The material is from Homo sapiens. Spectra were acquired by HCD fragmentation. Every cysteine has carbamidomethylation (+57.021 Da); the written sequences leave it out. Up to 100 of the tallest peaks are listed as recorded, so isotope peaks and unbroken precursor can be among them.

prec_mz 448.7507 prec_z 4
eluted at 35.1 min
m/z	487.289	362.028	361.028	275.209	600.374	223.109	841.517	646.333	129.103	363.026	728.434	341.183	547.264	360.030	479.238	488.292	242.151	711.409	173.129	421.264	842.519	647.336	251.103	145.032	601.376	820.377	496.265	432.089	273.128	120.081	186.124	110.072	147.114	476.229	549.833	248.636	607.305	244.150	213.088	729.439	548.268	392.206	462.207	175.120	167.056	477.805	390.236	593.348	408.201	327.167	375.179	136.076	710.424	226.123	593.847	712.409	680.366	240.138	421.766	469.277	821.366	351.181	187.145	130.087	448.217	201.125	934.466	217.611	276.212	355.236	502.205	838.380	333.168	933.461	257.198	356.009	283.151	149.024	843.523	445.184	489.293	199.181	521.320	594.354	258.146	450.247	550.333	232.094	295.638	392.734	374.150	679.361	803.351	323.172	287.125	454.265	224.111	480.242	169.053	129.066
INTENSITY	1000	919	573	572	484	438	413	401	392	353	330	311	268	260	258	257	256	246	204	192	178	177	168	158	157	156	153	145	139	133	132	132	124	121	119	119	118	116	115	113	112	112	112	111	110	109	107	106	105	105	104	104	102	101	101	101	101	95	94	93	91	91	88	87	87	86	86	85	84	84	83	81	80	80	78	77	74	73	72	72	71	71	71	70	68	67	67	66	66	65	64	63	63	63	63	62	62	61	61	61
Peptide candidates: {"NVHGAQSGSILQLPDKK": "99%"}
PTMs: none | Molecular formula: C77H130N24O25 | Precursor error: +5.5 ppm | Bond coverage: 14 of 16 | Observed mass: 1790.974 Da
Marked peaks:
- H immonium, 110.072
- int. GA, 129.066
- y1-H2O, 129.103
- y1-NH3, 130.087
- y1, 147.114
- int. SI-CO, 173.129
- a2, 186.124
- int. SI, 201.125
- int. PD, 213.088
- int. SGS, 232.094
- int. GSI-H2O, 240.138
- int. LQ, 242.151
- y4 2+, 244.150
- y2-H2O, 257.198
- int. GSI, 258.146
- y2, 275.209
- y2 13C, 276.212
- b6-NH3 2+, 295.638
- b3-H2O, 333.168
- int. PDK, 341.183
- b3, 351.181
- int. ILQ, 355.236
- y3, 390.236
- b4, 408.201
- y7 2+, 421.264
- y7 2+ 13C, 421.766
- int. LPDK, 454.265
- b5-NH3, 462.207
- y4-H2O, 469.277
- y8 2+, 477.805
- b5, 479.238
- b5 13C, 480.242
- y4, 487.289
- y4 13C, 488.292
- y4 13C2, 489.293
- y9 2+, 521.320
- y10 2+, 549.833
- y10 2+ 13C, 550.333
- y11 2+, 593.348
- y11 2+ 13C, 593.847
- y11 2+ 13C2, 594.354
- y5, 600.374
- y5 13C, 601.376
- y6-H2O, 710.424
- y6-NH3, 711.409
- y6-NH3 13C, 712.409
- y6, 728.434
- y6 13C, 729.439
- b9-H2O, 820.377
- b9-NH3, 821.366
- b9, 838.380
- y7, 841.517
- y7 13C, 842.519
- y7 13C2, 843.523
- b10-H2O, 933.461
- b10-H2O 13C, 934.466